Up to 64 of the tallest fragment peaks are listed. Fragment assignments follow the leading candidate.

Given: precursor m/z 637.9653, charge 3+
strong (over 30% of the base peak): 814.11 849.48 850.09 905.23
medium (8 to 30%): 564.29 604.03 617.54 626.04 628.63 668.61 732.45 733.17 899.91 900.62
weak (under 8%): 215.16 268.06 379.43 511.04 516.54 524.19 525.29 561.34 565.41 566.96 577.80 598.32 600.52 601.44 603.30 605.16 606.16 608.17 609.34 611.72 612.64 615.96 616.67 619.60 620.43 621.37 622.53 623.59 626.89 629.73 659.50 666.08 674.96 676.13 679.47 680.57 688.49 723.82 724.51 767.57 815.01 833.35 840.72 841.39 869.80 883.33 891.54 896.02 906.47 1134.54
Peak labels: 564.29 is y5, 679.47 is y6, 883.33 is y8, 604.03 is y10(2+), 668.61 is y11(2+), 732.45 is y12(2+), 814.11 is y13(2+), 849.48 is y14(2+), 899.91 is y15(2+), 617.54 is b10(2+), 674.96 is b11(2+), 767.57 is b13(2+), 565.41 is y5 iso1, 680.57 is y6 iso1
Top hit: LTAYQEWHGFDGQFGR - 0.99
Modifications: none | Molecular formula: C88H118N24O25 | Error: +2.1 ppm | Matched intensity: 42% | Observed mass: 1910.874 Da | Residues whose order the peaks leave open: W7-H8, G9-F10, G12-Q13, F14-R16

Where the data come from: The study's record names Bathymodiolus thermophilus and Bathymodiolus azoricus. Sample details: material: gill tissue. Cleavage enzyme: trypsin. Expect fragment mass errors of up to 0.5 m/z.